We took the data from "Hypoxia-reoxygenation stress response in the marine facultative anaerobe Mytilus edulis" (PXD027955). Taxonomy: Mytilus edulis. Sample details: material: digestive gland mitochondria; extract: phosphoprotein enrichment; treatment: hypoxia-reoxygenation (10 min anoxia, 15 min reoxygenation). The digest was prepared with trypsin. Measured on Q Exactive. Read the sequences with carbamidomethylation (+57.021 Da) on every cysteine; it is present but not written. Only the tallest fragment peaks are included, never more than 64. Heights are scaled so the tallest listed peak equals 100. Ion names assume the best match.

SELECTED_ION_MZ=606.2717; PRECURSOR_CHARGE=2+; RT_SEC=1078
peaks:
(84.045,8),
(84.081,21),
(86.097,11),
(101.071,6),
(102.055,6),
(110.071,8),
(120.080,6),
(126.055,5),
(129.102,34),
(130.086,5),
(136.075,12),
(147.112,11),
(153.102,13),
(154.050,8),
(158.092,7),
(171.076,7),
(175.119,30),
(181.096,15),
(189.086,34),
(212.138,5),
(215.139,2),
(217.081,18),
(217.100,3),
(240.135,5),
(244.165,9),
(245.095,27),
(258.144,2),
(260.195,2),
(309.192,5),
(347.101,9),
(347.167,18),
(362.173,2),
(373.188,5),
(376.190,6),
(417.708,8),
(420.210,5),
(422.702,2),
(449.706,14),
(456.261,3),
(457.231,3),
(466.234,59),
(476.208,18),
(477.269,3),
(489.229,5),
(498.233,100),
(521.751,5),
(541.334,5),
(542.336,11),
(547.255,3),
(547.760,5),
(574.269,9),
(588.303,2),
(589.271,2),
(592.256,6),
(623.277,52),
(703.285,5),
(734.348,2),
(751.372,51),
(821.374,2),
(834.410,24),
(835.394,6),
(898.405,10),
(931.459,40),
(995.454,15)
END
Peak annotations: y1 at 175.119 | y3 at 347.167 | y4 at 476.208 | y5 at 623.277 | y6 at 751.372 | y6++ at 376.190 | y7 at 898.405 | y7++ at 449.706 | y8 at 995.454 | y8++ at 498.233 | b2 at 217.081 | y1-NH3 at 158.092 | y6-NH3 at 734.348 | y7-CH4SO at 834.410 | y7-CH4SO++ at 417.708 | y8-CH4SO at 931.459 | y8-CH4SO++ at 466.234 | y8-H2O++ at 489.229 | a2 at 189.086 | p-CH4SO++ at 574.269 | PM(ox)-CO internal at 217.100 | PM(ox) internal at 245.095 | PM(ox)K internal at 373.188 | immonium E-H2O at 84.045 | immonium K-NH3 at 84.081 | immonium E at 102.055 | immonium F at 120.080
Sequence: SEPM(ox)KFEGDR (99%)
Molecular formula: C50H78N14O19S; Calculated monoisotopic mass: 1210.5288 Da; Share of listed intensity explained: 71%; Cleavages seen: 7 of 9; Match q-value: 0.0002; Species: Mytilus edulis; Neutral mass: 1210.529 Da